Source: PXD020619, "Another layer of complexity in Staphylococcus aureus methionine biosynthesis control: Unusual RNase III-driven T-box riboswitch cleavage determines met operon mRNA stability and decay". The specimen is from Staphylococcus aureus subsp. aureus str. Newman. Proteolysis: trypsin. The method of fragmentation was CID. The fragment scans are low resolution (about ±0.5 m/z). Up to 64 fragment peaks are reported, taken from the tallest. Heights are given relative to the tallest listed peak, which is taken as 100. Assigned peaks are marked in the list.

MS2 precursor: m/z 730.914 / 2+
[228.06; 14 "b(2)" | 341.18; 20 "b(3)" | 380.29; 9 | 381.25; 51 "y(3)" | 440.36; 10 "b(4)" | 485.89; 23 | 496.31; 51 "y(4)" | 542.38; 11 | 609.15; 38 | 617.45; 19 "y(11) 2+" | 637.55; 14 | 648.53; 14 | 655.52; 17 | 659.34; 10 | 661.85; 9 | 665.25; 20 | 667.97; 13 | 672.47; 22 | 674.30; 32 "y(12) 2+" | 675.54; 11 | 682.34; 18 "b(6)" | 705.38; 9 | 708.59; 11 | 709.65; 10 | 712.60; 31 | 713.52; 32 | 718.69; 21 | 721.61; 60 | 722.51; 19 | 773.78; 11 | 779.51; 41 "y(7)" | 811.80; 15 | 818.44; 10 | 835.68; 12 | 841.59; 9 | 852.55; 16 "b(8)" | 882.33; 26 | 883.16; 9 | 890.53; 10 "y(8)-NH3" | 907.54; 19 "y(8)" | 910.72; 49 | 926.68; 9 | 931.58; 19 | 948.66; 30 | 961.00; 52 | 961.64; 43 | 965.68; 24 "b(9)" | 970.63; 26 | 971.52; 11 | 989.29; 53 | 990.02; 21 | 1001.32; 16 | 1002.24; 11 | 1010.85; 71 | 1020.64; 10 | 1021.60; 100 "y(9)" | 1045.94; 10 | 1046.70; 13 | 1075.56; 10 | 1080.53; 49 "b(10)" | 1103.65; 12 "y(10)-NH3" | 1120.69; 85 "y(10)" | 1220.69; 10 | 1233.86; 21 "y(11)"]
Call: LNIVNQGLLDPEK(+8) 0.99
Mods: a heavy SILAC label on K13 | Intensity explained: 38% | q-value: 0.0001 | Protein match: UPF0435 protein SAV1880 (SAV1880, Q99T01) | Order not fixed by the main ion series: G7-L8, P11-K13